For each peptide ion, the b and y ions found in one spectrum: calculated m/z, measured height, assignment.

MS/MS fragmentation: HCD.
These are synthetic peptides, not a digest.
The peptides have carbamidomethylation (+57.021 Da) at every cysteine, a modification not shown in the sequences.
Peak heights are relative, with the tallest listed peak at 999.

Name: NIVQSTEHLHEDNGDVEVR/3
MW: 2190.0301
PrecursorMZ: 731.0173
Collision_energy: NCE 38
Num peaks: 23
175.119 350 y(1)+
228.134 999 b(2)+
274.187 711 y(2)+
327.203 212 b(3)+
403.230 87 y(3)+
455.261 13 b(4)+
502.298 666 y(4)+
585.263 146 y(10)++
617.325 51 y(5)+
641.805 50 y(11)++
674.347 117 y(6)+
710.334 175 y(12)++
774.856 35 y(13)++
788.390 596 y(7)+
825.379 66 y(14)++
868.895 174 y(15)++
903.417 346 y(8)+
932.925 34 y(16)++
982.459 193 y(17)++
1032.459 439 y(9)+
1169.518 800 y(10)+
1282.602 290 y(11)+
1419.661 72 y(12)+

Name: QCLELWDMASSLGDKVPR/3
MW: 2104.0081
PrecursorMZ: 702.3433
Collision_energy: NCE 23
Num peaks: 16
175.119 37 y(1)+
250.171 20 y(4)++
289.096 148 b(2)+
402.181 26 b(3)+
479.769 93 y(9)++
515.288 85 y(10)++
531.223 28 b(4)+
580.808 87 y(11)++
638.322 447 y(12)++
644.307 29 b(5)+
671.383 73 y(6)+
731.361 999 y(13)++
787.903 702 y(14)++
852.425 443 y(15)++
908.967 385 y(16)++
988.982 34 y(17)++

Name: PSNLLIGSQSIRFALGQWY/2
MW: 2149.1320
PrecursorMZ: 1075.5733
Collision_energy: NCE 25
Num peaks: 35
182.081 41 y(1)+
185.092 32 b(2)+
299.135 355 b(3)+
368.160 338 y(2)+
412.219 757 b(4)+
496.219 52 y(3)+
525.303 909 b(5)+
553.241 73 y(4)+
638.387 462 b(6)+
666.325 96 y(5)+
695.409 59 b(7)+
707.396 46 b(13)++
737.362 43 y(6)+
742.915 145 b(14)++
782.441 37 b(8)+
799.457 157 b(15)++
884.430 69 y(7)+
891.997 345 b(17)++
910.499 67 b(9)+
985.036 234 b(18)++
997.531 49 b(10)+
1040.531 256 y(8)+
1110.615 34 b(11)+
1153.615 56 y(9)+
1240.647 173 y(10)+
1266.716 102 b(12)+
1368.706 90 y(11)+
1413.785 70 b(13)+
1455.738 190 y(12)+
1484.822 169 b(14)+
1512.759 999 y(13)+
1597.906 211 b(15)+
1625.844 552 y(14)+
1738.927 195 y(15)+
1782.986 92 b(17)+

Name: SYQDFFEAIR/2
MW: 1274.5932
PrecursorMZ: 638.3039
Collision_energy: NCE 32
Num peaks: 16
175.119 221 y(1)+
251.103 263 b(2)+
288.203 98 y(2)+
318.179 24 y(5)++
359.240 331 y(3)+
379.161 66 b(3)+
391.713 13 y(6)++
488.283 382 y(4)+
494.188 76 b(4)+
513.256 23 y(8)++
594.788 4 y(9)++
635.351 594 y(5)+
641.257 14 b(5)+
782.420 607 y(6)+
897.446 999 y(7)+
1025.505 755 y(8)+

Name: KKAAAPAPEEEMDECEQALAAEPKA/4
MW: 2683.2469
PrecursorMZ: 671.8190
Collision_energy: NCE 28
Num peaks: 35
129.102 335 b(2)++
218.150 71 y(2)+
258.145 34 y(5)++
284.184 61 b(6)++
293.663 24 y(6)++
315.203 896 y(3)+
319.703 197 b(7)++
350.205 103 y(7)++
368.229 36 b(8)++
399.271 32 b(4)+
432.751 49 b(9)++
444.245 134 y(4)+
470.309 114 b(5)+
497.272 106 b(10)++
515.282 515 y(5)+
561.793 109 b(11)++
586.320 999 y(6)+
596.259 104 b(16)+++
627.313 159 b(12)++
638.398 327 b(7)+
638.945 109 b(17)+++
662.624 103 b(18)+++
684.827 871 b(13)++
699.404 644 y(7)+
716.325 80 y(13)++
749.348 430 b(14)++
770.441 413 y(8)+
823.042 98 b(23)+++
829.363 316 b(15)++
893.885 404 b(16)++
898.499 129 y(9)+
957.914 367 b(17)++
993.433 559 b(18)++
1027.542 46 y(10)+
1049.975 77 b(19)++

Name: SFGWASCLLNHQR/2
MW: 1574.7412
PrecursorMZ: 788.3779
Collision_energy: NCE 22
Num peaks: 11
175.119 100 y(1)+
303.178 184 y(2)+
440.236 169 y(3)+
549.246 197 b(5)+
549.777 139 y(9)++
554.279 283 y(4)+
642.817 184 y(10)++
671.328 999 y(11)++
940.478 147 y(7)+
1027.510 702 y(8)+
1098.547 719 y(9)+

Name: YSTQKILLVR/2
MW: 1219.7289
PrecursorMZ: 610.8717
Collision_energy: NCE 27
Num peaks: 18
175.119 434 y(1)+
251.103 339 b(2)+
274.187 126 y(2)+
387.271 267 y(3)+
435.300 86 y(7)++
480.209 344 b(4)+
485.824 999 y(8)++
500.355 547 y(4)+
529.340 816 y(9)++
608.304 95 b(5)+
613.440 854 y(5)+
721.388 157 b(6)+
741.535 807 y(6)+
869.593 297 y(7)+
947.556 62 b(8)+
970.641 263 y(8)+
1046.625 126 b(9)+
1057.673 96 y(9)+

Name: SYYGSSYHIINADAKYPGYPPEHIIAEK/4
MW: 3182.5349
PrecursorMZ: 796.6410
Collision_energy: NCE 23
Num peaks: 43
147.113 66 y(1)+
251.103 762 b(2)+
276.155 35 y(2)+
347.193 50 y(3)+
355.713 29 y(6)++
414.166 100 b(3)+
420.235 20 y(7)++
460.277 79 y(4)+
468.761 38 y(8)++
471.187 53 b(4)+
517.287 594 y(9)++
571.638 88 y(15)+++
598.819 26 y(10)++
609.981 65 y(16)+++
675.856 358 y(12)++
709.369 32 y(19)+++
710.420 36 y(6)+
757.388 143 y(13)++
782.367 37 b(21)+++
792.750 31 y(21)+++
856.954 119 y(15)++
876.115 114 y(23)+++
905.126 79 y(24)+++
908.763 29 b(24)+++
914.467 56 y(16)++
917.426 51 b(16)++
924.133 602 y(25)+++
936.515 232 y(8)+
949.986 27 y(17)++
978.487 999 y(26)+++
994.463 33 b(18)++
1007.007 141 y(18)++
1013.150 30 b(27)+++
1033.568 333 y(9)+
1063.549 91 y(19)++
1075.995 194 b(19)++
1120.092 46 y(20)++
1171.542 24 b(10)+
1253.652 39 y(11)+
1350.705 267 y(12)+
1471.649 33 b(13)+
1513.769 36 y(13)+
1542.686 38 b(14)+

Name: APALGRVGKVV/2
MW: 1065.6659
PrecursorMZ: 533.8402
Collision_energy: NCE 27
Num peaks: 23
118.086 20 y(1)+
169.097 241 b(2)+
217.155 144 y(2)+
240.134 204 b(3)+
345.250 20 y(3)+
353.218 98 b(4)+
402.271 19 y(4)+
410.240 11 b(5)+
414.277 30 y(8)++
425.767 262 b(9)++
449.795 98 y(9)++
475.301 904 b(10)++
498.322 999 y(10)++
566.341 28 b(6)+
657.441 21 y(6)+
665.409 39 b(7)+
714.462 365 y(7)+
722.431 36 b(8)+
827.546 251 y(8)+
850.526 261 b(9)+
898.583 482 y(9)+
949.594 25 b(10)+
995.636 48 y(10)+

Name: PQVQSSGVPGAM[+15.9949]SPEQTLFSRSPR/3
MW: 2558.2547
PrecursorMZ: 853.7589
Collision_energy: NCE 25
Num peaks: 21
175.119 38 y(1)+
226.119 923 b(2)+
272.172 24 y(2)+
325.187 471 b(3)+
453.246 263 b(4)+
540.278 86 b(5)+
546.301 37 y(9)++
627.310 52 b(6)+
659.349 35 y(11)++
684.331 50 b(7)+
702.865 23 y(12)++
783.400 221 b(8)+
888.939 999 y(16)++
938.473 66 y(17)++
966.983 296 y(18)++
1010.499 281 y(19)++
1054.016 566 y(20)++
1118.045 470 y(21)++
1144.552 30 b(22)++
1167.579 719 y(22)++
1231.608 47 y(23)++

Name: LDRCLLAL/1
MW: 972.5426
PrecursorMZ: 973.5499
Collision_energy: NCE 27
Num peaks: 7
385.219 191 b(3)+
545.250 65 b(4)+
658.334 50 b(5)+
745.439 999 y(6)+
771.418 119 b(6)+
842.455 341 b(7)+
860.466 652 y(7)+

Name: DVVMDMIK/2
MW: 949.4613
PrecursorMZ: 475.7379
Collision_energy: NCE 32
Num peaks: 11
147.113 129 y(1)+
215.103 488 b(2)+
260.197 185 y(2)+
314.171 48 b(3)+
368.690 18 y(6)++
391.237 171 y(3)+
506.264 267 y(4)+
560.238 6 b(5)+
637.305 570 y(5)+
736.373 999 y(6)+
835.442 2 y(7)+

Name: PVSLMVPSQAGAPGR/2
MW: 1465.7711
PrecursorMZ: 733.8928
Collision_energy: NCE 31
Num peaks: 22
175.119 17 y(1)+
197.128 111 b(2)+
232.140 2 y(2)+
284.160 168 b(3)+
329.193 59 y(3)+
397.245 145 b(4)+
400.230 10 y(4)+
420.720 20 y(9)++
457.252 20 y(5)+
470.254 14 y(10)++
528.285 191 b(5)+
528.289 191 y(6)+
627.353 58 b(6)+
656.347 10 y(7)+
743.379 25 y(8)+
840.432 999 y(9)+
939.497 233 b(9)+
939.501 233 y(10)+
1070.541 187 y(11)+
1183.625 48 y(12)+
1270.657 201 y(13)+
1369.726 22 y(14)+

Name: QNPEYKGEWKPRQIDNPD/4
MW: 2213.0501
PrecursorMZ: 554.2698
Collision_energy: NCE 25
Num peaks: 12
134.045 169 y(1)+
231.098 999 y(2)+
243.109 157 b(2)+
345.140 28 y(3)+
469.204 23 b(4)+
505.256 21 b(12)+++
528.271 23 y(13)+++
582.625 26 y(14)+++
623.980 44 b(15)+++
657.990 186 y(16)+++
661.994 322 b(16)+++
727.855 33 y(12)++